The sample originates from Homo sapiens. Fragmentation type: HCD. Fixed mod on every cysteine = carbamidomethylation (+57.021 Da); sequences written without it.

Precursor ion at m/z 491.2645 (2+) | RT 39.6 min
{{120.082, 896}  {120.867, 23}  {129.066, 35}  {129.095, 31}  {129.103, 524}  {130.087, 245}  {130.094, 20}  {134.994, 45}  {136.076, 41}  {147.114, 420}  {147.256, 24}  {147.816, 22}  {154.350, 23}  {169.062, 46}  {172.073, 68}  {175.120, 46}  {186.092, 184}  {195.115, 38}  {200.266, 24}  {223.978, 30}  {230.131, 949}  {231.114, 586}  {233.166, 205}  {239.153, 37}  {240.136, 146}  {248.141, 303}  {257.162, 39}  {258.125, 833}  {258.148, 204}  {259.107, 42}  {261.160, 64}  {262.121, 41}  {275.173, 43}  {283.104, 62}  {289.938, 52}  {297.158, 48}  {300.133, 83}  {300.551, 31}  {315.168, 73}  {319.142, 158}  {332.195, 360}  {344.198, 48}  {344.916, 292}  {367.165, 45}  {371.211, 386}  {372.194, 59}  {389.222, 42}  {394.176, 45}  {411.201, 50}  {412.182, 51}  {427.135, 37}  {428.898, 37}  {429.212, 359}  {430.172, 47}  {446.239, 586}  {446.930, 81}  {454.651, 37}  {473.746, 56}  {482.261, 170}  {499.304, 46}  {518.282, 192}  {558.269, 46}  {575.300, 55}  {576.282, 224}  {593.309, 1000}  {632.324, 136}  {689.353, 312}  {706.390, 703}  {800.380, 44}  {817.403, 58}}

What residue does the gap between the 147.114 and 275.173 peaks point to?
Gap of 128.059 observed, consistent with residue mass 128.059 for glutamine (Q).

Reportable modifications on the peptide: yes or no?
Modifications to report: none.

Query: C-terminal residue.
Lysine [K].

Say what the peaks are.
* 120.08 = imm F
* 129.10 = y1-H2O
* 130.09 = y1-NH3
* 147.11 = y1
* 172.07 = internal NG
* 233.17 = internal FL-CO
* 248.14 = a2
* 257.16 = y2-H2O
* 258.13 = b2-H2O
* 258.15 = y2-NH3
* 259.11 = b2-NH3
* 261.16 = internal FL
* 262.12 = internal FN
* 275.17 = y2
* 297.16 = y5++
* 300.13 = internal NGQ
* 315.17 = y3-NH3
* 319.14 = internal FNG
* 332.20 = y3
* 371.21 = b3-H2O
* 372.19 = b3-NH3
* 389.22 = b3
* 429.21 = y4-NH3
* 446.24 = y4
* 482.26 = prec-H2O++
* 518.28 = b4-H2O
* 576.28 = y5-NH3
* 593.31 = y5
* 632.32 = b5-H2O
* 689.35 = b6-H2O
* 706.39 = y6
* 817.40 = b7-H2O

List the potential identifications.
* QFLFNGQK (confidence 99%)

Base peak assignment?
You are looking at y5 at m/z 593.309, which corresponds to the last 5 residues (FNGQK), charge 1+.